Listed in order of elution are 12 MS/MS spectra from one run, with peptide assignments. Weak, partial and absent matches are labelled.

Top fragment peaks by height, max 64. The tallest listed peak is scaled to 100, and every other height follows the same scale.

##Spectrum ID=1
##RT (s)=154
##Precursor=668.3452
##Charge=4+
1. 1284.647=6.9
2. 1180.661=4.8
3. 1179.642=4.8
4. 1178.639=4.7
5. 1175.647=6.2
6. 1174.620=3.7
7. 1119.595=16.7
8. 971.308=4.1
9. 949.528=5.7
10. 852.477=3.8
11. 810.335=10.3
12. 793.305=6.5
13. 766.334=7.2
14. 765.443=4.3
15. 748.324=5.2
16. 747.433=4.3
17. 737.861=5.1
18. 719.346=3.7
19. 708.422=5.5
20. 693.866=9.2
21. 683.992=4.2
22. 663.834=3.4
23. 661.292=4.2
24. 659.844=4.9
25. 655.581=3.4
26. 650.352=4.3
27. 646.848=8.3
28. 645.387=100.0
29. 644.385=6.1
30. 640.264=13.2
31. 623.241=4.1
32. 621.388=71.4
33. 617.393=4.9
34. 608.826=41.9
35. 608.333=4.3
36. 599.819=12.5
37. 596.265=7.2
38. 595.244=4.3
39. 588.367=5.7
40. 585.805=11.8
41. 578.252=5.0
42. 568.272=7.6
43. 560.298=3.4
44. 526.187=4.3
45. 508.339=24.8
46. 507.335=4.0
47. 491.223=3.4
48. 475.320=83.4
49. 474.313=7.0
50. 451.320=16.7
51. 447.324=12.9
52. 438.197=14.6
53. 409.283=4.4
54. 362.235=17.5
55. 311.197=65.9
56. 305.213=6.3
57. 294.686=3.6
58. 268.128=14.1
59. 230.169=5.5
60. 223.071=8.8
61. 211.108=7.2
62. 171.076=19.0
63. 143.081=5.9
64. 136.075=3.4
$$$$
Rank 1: (tmtpro)-GLP(ox)GPP(ox)GSNGNP(ox)GPP(ox)GPSGSP(ox)GK(tmtpro)
Estimated confidence: 70%
Precursor neutral mass: 2669.352 Da
Assigned peaks: 143.081 -> internal P(ox)G-CO | 171.076 -> internal P(ox)G | 211.108 -> internal PP(ox) | 268.128 -> internal P(ox)GP | 305.213 -> tag ion | 311.197 -> y3^2 | 362.235 -> b1 | 438.197 -> internal P(ox)GPP(ox)G | 447.324 -> a2 | 451.320 -> y1 | 475.320 -> b2 | 508.339 -> y2 | 560.298 -> y9^2 | 588.367 -> b3 | 599.819 -> y10-H2O^2 | 608.826 -> y10^2 | 617.393 -> a4 | 621.388 -> y3 | 645.387 -> b4 | 693.866 -> y12^2 | 708.422 -> y4 | 747.433 -> y5-H2O | 765.443 -> y5 | 852.477 -> y6 | 949.528 -> y7 | 1119.595 -> y9 | 1284.647 -> b11

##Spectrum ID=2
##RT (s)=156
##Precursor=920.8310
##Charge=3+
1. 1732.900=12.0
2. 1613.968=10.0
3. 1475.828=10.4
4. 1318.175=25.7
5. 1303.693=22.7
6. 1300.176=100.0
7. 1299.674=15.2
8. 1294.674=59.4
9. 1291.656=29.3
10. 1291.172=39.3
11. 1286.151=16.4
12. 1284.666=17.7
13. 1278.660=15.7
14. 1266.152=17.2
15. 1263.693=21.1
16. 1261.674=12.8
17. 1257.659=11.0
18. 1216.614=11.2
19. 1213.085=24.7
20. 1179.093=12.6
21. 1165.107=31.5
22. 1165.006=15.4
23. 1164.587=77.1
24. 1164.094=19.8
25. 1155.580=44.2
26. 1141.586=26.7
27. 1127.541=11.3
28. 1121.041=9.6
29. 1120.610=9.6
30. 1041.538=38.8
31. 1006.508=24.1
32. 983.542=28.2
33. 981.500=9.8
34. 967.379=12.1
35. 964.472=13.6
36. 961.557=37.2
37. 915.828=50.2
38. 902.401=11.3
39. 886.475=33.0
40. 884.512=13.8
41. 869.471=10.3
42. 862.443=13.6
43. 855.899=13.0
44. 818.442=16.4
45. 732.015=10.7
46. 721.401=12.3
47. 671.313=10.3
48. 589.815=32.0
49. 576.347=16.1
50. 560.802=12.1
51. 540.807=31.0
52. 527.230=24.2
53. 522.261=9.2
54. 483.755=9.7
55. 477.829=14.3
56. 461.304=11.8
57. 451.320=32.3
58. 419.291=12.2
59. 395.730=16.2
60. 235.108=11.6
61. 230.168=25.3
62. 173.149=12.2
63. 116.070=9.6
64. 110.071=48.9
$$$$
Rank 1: (tmtpro)-RDQNYPGAIAIHHPNVAEK(tmtpro), carrying a sodium ion in place of a proton (+21.982 Da) at an undetermined site
Estimated confidence: 40%
Precursor neutral mass: 2759.471 Da
Assigned peaks: 110.071 -> H immonium | 451.320 -> y1 | 483.755 -> y6-NH3^2 | 560.802 -> y7^2 | 576.347 -> b2 | 721.401 -> y10^2 | 818.442 -> b4 | 869.471 -> y5-NH3 | 964.472 -> b5-NH3 | 981.500 -> b5 | 983.542 -> y6 | 1120.610 -> y7 | 1141.586 -> y18-H2O^2 | 1155.580 -> b18^2 | 1257.659 -> y8

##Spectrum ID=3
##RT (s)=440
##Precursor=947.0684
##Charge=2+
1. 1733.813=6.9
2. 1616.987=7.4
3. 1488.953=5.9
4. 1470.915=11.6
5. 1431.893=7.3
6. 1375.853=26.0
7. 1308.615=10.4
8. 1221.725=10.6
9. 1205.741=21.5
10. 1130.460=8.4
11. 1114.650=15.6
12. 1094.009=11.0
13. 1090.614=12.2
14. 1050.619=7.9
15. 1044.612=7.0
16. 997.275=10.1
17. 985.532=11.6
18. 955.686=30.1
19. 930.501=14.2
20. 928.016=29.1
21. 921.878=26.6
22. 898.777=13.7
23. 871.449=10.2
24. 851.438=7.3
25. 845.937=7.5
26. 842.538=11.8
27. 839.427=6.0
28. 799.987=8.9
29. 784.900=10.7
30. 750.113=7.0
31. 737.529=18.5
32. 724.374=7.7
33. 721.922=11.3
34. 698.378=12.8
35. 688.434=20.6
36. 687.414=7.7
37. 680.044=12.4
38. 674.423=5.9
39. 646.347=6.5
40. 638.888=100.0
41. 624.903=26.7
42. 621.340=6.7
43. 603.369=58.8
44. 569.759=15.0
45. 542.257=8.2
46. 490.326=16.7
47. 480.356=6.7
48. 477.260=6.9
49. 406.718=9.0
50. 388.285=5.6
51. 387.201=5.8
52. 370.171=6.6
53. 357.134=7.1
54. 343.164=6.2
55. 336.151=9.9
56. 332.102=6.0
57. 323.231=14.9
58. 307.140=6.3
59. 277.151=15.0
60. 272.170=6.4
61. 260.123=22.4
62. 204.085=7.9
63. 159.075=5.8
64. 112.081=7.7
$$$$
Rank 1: (tmtpro)-K(tmtpro)IEPEAVLQTR selected as M+1
Estimated confidence: 80%
Alternatives: (tmtpro)-K(tmtpro)IEPEAVLQ(deam)TR (5%)
The 1 Da shift has two readings: isotope or deamidation.
Protein match: Band 4.1-like protein 1 (EPB41L1, Q9H4G0); Taxon: Homo sapiens; Precursor neutral mass: 1892.122 Da (M+1 peak)
Assigned peaks under the best match: 387.201 -> y3-NH3 | 603.369 -> b5^2 | 638.888 -> b6^2 | 687.414 -> y6 | 688.434 -> b7^2 | 737.529 -> b1 | 799.987 -> b9-H2O^2 | 1205.741 -> b5 | 1375.853 -> b7 | 1470.915 -> b8-H2O | 1488.953 -> b8 | 1616.987 -> b9

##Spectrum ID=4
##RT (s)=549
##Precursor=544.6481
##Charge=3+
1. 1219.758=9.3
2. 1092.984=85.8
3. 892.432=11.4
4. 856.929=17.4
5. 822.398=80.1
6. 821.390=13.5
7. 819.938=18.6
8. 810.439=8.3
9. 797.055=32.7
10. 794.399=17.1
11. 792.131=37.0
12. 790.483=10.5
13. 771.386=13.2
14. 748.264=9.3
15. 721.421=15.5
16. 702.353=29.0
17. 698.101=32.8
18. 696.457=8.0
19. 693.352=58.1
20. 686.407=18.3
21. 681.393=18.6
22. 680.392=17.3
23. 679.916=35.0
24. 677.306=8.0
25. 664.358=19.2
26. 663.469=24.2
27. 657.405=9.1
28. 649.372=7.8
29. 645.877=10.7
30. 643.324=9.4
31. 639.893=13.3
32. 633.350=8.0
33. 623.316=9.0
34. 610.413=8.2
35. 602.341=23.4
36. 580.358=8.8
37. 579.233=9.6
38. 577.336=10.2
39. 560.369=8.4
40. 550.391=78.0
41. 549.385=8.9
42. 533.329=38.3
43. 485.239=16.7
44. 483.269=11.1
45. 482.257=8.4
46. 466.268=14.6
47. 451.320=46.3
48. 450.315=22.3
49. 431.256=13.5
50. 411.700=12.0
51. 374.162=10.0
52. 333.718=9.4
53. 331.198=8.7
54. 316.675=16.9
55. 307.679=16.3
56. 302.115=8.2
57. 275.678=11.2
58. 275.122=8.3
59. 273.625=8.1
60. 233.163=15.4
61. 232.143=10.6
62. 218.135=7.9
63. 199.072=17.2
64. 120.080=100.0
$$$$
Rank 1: (tmtpro)-EVC(cam)EFLVK(tmtpro)
Estimated confidence: 99%
Mods: a TMTpro tag on the N-terminus, carbamidomethylation on C3 and a TMTpro tag on K8; Backbone bonds with an ion: 6 of 7; Protein match: Prosaposin (PSAP, P07602); Taxon: Homo sapiens; Precursor neutral mass: 1630.922 Da
Assigned peaks: 120.080 -> F immonium | 451.320 -> y1 | 533.329 -> b2 | 550.391 -> y2 | 663.469 -> y3 | 693.352 -> b3 | 794.399 -> a4 | 822.398 -> b4

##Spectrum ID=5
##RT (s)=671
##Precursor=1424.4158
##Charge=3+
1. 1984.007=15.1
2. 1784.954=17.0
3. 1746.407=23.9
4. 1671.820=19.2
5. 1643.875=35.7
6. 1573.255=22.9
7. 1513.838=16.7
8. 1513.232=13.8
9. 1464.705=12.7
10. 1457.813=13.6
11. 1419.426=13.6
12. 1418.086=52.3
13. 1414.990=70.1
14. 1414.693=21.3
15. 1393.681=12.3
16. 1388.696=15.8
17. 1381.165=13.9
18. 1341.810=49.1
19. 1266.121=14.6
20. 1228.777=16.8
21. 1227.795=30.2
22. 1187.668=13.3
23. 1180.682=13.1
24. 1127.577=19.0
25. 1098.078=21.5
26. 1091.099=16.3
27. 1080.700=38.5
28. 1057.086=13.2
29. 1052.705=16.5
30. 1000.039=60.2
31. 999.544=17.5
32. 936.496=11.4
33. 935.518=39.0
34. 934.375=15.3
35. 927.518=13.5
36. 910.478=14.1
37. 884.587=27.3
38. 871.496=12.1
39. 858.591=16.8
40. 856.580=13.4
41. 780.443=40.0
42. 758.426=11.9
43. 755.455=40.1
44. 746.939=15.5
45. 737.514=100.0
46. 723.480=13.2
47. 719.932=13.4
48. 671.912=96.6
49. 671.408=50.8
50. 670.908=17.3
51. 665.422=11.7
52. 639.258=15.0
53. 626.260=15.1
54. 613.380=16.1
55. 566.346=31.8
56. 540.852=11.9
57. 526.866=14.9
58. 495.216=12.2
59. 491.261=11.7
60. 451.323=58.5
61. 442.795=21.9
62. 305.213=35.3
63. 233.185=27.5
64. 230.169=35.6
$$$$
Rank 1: (tmtpro)-K(tmtpro)FPVFNPATEEELC(cam)QVEEGDK(tmtpro)EDVDK(tmtpro) selected as M+2
Estimated confidence: 95%
Mods: a TMTpro tag on the N-terminus, a TMTpro tag on K1, carbamidomethylation on C14, a TMTpro tag on K21 and a TMTpro tag on K26; Backbone bonds with an ion: 15 of 25; Protein match: Aldehyde dehydrogenase 1A1 (ALDH1A1, P00352); Taxon: Homo sapiens; Precursor neutral mass: 4270.226 Da (M+2 peak)
Assigned peaks: 305.213 -> tag ion | 442.795 -> b2^2 | 451.323 -> y1 | 491.261 -> internal FPVF | 540.852 -> b4^2 | 566.346 -> y2 | 665.422 -> y3 | 671.408 -> b6^2 | 671.912 -> b6^2 13C | 719.932 -> b7^2 | 737.514 -> b1 | 746.939 -> b8-NH3^2 | 755.455 -> b8^2 | 780.443 -> y4 | 856.580 -> a2 | 884.587 -> b2 | 999.544 -> b12^2 | 1000.039 -> y12^2 | 1052.705 -> a4 | 1080.700 -> b4 | 1127.577 -> b14-NH3^2 | 1227.795 -> b5 | 1341.810 -> b6 | 1418.086 -> precursor-NH3^3 | 1464.705 -> b20^2 | 1513.232 -> y21-NH3^2 | 1513.838 -> y8

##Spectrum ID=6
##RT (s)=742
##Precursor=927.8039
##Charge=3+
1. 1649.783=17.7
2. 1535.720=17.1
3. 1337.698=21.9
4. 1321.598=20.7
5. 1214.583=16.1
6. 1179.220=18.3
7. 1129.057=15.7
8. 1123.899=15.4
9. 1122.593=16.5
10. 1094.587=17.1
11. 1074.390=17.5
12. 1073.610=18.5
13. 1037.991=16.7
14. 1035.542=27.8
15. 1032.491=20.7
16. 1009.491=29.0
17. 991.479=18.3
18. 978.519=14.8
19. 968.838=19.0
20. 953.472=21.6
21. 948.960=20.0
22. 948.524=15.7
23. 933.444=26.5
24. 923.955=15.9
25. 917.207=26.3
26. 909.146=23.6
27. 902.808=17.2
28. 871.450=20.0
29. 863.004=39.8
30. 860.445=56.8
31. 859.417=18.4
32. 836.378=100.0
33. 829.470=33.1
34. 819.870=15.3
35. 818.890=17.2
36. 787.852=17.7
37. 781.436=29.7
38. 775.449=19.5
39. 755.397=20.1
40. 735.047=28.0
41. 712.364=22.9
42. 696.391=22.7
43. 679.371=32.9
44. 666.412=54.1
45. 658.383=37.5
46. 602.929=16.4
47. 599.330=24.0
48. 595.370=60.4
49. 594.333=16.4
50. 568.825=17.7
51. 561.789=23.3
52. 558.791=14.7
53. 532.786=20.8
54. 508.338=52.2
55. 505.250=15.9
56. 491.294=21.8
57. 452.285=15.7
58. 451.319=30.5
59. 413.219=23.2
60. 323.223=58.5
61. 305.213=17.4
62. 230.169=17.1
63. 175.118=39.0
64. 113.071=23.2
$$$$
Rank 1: (tmtpro)-WTSQDSLLGMEFSGRDASGK(tmtpro) selected as M+1
Estimated confidence: 90%
Mods: a TMTpro tag on the N-terminus and a TMTpro tag on K20; Backbone bonds with an ion: 8 of 19; Protein match: Fatty acid synthase (FASN, P49327); Taxon: Homo sapiens; Precursor neutral mass: 2780.390 Da (M+1 peak)
Assigned peaks: 305.213 -> tag ion | 451.319 -> y1 | 491.294 -> b1 | 508.338 -> y2 | 532.786 -> y8-NH3^2 | 595.370 -> y3 | 666.412 -> y4 | 679.371 -> b3 | 781.436 -> y5 | 991.479 -> b6-H2O | 1009.491 -> b6 | 1535.720 -> b11-NH3

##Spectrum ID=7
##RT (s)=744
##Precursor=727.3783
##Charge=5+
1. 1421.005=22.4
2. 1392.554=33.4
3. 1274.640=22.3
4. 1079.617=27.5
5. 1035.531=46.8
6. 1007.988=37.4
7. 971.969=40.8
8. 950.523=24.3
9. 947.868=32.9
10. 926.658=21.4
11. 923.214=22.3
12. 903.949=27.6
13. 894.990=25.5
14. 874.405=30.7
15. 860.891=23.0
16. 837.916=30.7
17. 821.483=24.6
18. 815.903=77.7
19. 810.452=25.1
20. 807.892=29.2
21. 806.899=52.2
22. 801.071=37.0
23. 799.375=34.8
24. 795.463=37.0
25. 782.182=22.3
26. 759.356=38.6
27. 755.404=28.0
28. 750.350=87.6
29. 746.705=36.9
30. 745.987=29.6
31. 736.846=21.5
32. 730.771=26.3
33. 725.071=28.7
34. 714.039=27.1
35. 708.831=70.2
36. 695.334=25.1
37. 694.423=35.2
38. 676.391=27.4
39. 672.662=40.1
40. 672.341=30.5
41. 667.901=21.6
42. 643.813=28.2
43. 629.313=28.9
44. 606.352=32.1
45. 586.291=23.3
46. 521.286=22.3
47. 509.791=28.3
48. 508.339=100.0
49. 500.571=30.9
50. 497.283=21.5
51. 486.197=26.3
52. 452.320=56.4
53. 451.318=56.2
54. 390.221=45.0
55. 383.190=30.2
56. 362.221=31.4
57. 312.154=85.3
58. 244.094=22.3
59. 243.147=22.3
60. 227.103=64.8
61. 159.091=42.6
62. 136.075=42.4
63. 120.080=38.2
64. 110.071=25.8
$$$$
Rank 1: (tmtpro)-ESGGHHYVNMTLPVDAVISVAPEETWGK(tmtpro) selected as M+1
Estimated confidence: 90%
Mods: a TMTpro tag on the N-terminus and a TMTpro tag on K28; Backbone bonds with an ion: 10 of 27; Protein match: Ufm1-specific protease 2 (UFSP2, Q9NUQ7); Taxon: Homo sapiens; Precursor neutral mass: 3631.855 Da (M+1 peak)
Assigned peaks: 110.071 -> H immonium | 136.075 -> Y immonium | 159.091 -> W immonium | 312.154 -> internal PVD | 383.190 -> internal PVDA | 451.318 -> y1 | 508.339 -> y2 | 521.286 -> b2 | 586.291 -> b8^2 | 694.423 -> y3 | 708.831 -> b10^2 | 750.350 -> b11-H2O^2 | 759.356 -> b11^2 | 795.463 -> y4 | 806.899 -> b12-H2O^2 | 810.452 -> y12^2 | 815.903 -> b12^2 | 1035.531 -> y6-H2O

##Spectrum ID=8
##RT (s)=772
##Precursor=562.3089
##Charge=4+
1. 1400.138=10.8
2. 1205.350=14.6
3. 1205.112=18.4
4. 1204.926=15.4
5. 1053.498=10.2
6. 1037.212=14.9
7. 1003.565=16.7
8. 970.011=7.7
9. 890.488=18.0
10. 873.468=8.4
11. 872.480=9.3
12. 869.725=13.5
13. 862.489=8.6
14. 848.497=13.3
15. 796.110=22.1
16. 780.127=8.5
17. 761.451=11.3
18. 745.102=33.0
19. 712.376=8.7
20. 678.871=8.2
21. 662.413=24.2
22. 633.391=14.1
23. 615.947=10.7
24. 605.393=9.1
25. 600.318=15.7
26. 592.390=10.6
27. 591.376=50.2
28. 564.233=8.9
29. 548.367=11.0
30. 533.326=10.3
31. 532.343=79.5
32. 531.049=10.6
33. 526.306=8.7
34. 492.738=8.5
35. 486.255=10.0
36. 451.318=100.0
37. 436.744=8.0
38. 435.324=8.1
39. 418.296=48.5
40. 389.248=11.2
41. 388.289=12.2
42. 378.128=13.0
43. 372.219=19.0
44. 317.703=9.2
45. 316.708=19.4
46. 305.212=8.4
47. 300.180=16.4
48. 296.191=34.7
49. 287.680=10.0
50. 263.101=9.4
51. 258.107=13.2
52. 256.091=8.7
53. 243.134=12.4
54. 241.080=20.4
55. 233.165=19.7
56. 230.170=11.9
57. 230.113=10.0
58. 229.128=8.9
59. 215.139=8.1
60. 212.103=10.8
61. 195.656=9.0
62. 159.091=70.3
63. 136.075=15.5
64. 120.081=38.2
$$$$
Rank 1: (tmtpro)-LNTQEIFDDWARK(tmtpro) selected as M+2
Estimated confidence: 90%
Mods: a TMTpro tag on the N-terminus and a TMTpro tag on K13; Backbone bonds with an ion: 7 of 12; Protein match: Cytoplasmic dynein 1 heavy chain 1 (DYNC1H1, Q14204); Taxon: Homo sapiens; Precursor neutral mass: 2245.206 Da (M+2 peak)
Assigned peaks: 120.081 -> F immonium | 159.091 -> W immonium | 305.212 -> tag ion | 378.128 -> internal FDD | 418.296 -> b1 | 451.318 -> y1 | 532.343 -> b2 | 605.393 -> a3 | 633.391 -> b3 | 761.451 -> b4 | 862.489 -> a5 | 872.480 -> b5-H2O | 873.468 -> b5-NH3 | 890.488 -> b5 | 1003.565 -> b6

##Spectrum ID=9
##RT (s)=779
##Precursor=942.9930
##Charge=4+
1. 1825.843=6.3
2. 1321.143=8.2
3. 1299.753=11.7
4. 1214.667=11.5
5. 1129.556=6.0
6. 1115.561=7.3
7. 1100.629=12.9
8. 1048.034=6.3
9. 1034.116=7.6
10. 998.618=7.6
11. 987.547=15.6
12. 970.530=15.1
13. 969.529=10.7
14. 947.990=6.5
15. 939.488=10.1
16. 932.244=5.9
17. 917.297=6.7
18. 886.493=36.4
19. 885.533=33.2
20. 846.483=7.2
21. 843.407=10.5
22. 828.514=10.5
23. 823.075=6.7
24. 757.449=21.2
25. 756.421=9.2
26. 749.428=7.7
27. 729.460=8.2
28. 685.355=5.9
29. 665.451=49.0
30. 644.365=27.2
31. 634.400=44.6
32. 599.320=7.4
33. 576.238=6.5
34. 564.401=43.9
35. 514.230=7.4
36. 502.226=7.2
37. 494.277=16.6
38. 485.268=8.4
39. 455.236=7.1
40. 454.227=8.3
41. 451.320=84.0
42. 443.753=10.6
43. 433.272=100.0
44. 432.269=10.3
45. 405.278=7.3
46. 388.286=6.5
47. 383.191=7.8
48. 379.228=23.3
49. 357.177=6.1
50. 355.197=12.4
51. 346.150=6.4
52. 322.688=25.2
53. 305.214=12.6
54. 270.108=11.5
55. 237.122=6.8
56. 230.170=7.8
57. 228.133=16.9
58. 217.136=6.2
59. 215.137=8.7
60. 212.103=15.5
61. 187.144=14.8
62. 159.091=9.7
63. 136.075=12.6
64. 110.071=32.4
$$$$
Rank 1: (tmtpro)-QPNLETINLEWDHPEHPN(deam)GIMIGYTLK(tmtpro)
Estimated confidence: 90%
Mods: a TMTpro tag on the N-terminus, deamidation on N18 and a TMTpro tag on K27; Backbone bonds with an ion: 16 of 26; Protein match: Neurofascin (NFASC, O94856); Taxon: Homo sapiens; Precursor neutral mass: 3767.943 Da
Assigned peaks: 110.071 -> H immonium | 136.075 -> Y immonium | 159.091 -> W immonium | 187.144 -> internal TI-CO | 212.103 -> internal PN | 215.137 -> internal TI | 228.133 -> internal NL | 270.108 -> internal PN(deam)G | 305.214 -> tag ion | 357.177 -> internal NLE | 383.191 -> internal PN(deam)GI | 405.278 -> a1 | 433.272 -> b1 | 451.320 -> y1 | 454.227 -> internal PNLE | 514.230 -> internal PN(deam)GIM | 564.401 -> y2 | 576.238 -> internal PEHPN(deam) | 644.365 -> b3 | 665.451 -> y3 | 729.460 -> a4 | 756.421 -> y11^2 | 757.449 -> b4 | 828.514 -> y4 | 885.533 -> y5 | 886.493 -> b5 | 947.990 -> b13^2 | 969.529 -> b6-H2O | 987.547 -> b6 | 998.618 -> y6 | 1100.629 -> b7 | 1129.556 -> b16^2 | 1214.667 -> b8 | 1299.753 -> y9

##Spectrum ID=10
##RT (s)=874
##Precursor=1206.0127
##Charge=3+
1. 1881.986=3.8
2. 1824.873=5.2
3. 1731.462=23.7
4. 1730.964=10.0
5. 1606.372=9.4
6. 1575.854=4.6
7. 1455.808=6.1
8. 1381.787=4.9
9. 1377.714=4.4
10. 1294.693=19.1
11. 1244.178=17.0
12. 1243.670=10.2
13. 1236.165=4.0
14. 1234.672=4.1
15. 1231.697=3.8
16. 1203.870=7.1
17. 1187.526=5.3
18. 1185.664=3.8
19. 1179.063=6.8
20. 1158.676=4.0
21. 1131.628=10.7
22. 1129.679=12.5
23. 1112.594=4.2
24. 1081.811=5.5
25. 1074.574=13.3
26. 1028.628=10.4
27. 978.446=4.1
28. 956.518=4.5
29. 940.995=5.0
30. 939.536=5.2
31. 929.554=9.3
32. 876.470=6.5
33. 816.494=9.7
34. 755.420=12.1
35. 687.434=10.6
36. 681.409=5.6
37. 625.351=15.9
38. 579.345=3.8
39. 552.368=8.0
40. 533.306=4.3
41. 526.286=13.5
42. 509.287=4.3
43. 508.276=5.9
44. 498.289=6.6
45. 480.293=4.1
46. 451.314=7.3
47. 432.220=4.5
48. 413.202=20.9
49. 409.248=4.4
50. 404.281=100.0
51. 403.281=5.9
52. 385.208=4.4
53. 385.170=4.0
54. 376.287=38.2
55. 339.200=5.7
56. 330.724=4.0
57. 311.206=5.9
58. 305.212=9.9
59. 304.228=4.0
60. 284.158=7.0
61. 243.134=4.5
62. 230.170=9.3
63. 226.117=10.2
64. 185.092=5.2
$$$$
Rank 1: (tmtpro)-VPSVEIVTPQLPAVEIEEGRLEMIETK(tmtpro) selected as M+1
Estimated confidence: 99%
Mods: a TMTpro tag on the N-terminus and a TMTpro tag on K27; Backbone bonds with an ion: 13 of 26; Protein match: Periaxin (PRX, Q9BXM0); Taxon: Homo sapiens; Precursor neutral mass: 3615.016 Da (M+1 peak)
Assigned peaks: 185.092 -> internal PS | 226.117 -> internal PQ | 243.134 -> internal EI | 284.158 -> internal PSV | 305.212 -> tag ion | 339.200 -> internal PQL | 376.287 -> a1 | 404.281 -> b1 | 413.202 -> internal PSVE | 451.314 -> y1 | 526.286 -> internal PSVEI | 552.368 -> y2 | 625.351 -> internal PSVEIV | 681.409 -> y3 | 687.434 -> b4 | 755.420 -> y10^2 | 816.494 -> b5 | 876.470 -> y12^2 | 929.554 -> b6 | 940.995 -> y13^2 | 1028.628 -> b7 | 1074.574 -> y16^2 | 1129.679 -> b8 | 1234.672 -> y19-H2O^2 | 1243.670 -> y19^2 | 1244.178 -> y19^2 13C | 1455.808 -> y23-H2O^2 | 1606.372 -> y26^2

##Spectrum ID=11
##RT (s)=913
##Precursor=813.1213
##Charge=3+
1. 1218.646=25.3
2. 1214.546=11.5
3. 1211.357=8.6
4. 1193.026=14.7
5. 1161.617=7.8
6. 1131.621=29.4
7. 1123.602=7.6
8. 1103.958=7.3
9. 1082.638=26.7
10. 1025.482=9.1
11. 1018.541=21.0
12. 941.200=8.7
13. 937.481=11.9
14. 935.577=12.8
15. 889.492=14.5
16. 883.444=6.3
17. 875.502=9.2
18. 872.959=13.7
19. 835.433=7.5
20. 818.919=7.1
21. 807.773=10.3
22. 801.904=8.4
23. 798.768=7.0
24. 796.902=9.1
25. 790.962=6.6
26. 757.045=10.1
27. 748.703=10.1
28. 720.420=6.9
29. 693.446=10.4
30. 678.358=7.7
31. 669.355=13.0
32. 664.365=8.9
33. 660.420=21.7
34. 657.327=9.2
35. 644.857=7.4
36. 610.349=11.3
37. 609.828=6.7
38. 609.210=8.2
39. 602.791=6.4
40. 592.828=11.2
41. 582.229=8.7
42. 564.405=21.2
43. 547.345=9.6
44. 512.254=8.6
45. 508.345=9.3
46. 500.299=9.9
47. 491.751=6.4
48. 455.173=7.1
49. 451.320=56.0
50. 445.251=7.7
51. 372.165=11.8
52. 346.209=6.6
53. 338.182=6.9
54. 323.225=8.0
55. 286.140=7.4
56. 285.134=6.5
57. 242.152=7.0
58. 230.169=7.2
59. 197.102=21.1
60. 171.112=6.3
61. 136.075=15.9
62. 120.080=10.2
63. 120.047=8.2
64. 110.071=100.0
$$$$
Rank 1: (tmtpro)-ELINN(deam)ELSHFLEEIK(tmtpro)
Estimated confidence: 80%
Alternatives: (tmtpro)-ELIN(deam)NELSHFLEEIK(tmtpro) (20%)
The fragments leave the site open.
Protein match: Protein S100-B (S100B, P04271); Taxon: Homo sapiens; Precursor neutral mass: 2436.342 Da
Assigned peaks under the best match: 110.071 -> H immonium | 120.080 -> F immonium | 285.134 -> internal HF | 338.182 -> internal LSH | 372.165 -> internal SHF | 451.320 -> y1 | 547.345 -> b2 | 564.405 -> y2 | 610.349 -> y7^2 | 644.857 -> y8-H2O^2 | 660.420 -> b3 | 669.355 -> b9-H2O^2 | 678.358 -> b9^2 | 693.446 -> y3 | 872.959 -> b12^2 | 889.492 -> b5 | 935.577 -> y5 | 937.481 -> b13^2 | 1018.541 -> b6 | 1082.638 -> y6 | 1131.621 -> b7 | 1218.646 -> b8

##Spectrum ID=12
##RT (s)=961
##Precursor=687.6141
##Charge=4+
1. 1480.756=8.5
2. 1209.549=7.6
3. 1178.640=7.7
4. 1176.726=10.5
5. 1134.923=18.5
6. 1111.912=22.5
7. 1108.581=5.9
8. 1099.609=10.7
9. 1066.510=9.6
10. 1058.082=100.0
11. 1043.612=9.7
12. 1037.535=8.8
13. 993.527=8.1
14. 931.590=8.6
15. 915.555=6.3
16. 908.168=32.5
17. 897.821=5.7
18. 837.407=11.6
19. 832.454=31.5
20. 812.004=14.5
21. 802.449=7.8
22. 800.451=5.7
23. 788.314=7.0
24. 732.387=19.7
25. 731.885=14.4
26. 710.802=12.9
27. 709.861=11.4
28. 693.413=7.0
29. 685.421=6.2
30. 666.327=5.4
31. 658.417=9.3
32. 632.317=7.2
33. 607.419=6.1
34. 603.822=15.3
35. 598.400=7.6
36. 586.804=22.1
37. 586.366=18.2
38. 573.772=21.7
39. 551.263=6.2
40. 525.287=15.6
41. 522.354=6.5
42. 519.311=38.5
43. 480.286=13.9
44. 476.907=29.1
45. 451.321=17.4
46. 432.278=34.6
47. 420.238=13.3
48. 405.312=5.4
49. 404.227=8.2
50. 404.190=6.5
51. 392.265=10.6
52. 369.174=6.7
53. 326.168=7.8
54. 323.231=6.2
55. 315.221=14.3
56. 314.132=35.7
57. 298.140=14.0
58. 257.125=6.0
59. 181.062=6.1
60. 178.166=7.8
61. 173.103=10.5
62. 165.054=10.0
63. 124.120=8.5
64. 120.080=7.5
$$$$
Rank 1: (tmtpro)-N(deam)VPTDINFANAVSDALDSFK(tmtpro)
Estimated confidence: 90%
Mods: a TMTpro tag on the N-terminus, deamidation on N1 and a TMTpro tag on K20; Backbone bonds with an ion: 6 of 19; Protein match: Glycerophosphocholine cholinephosphodiesterase ENPP6 (ENPP6, Q6UWR7); Taxon: Homo sapiens; Precursor neutral mass: 2746.427 Da
Assigned peaks: 120.080 -> F immonium | 420.238 -> b1 | 451.321 -> y1 | 519.311 -> b2 | 685.421 -> y3 | 800.451 -> y4 | 1099.609 -> y7

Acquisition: Species of origin: Homo sapiens. Conditions of this sample: run type: fraction series; material: spinal cord tissue; extract: high-pH reversed-phase peptide fraction; fraction: 86. The digest was prepared with trypsin. Instrument: Orbitrap Astral; fragmentation: HCD.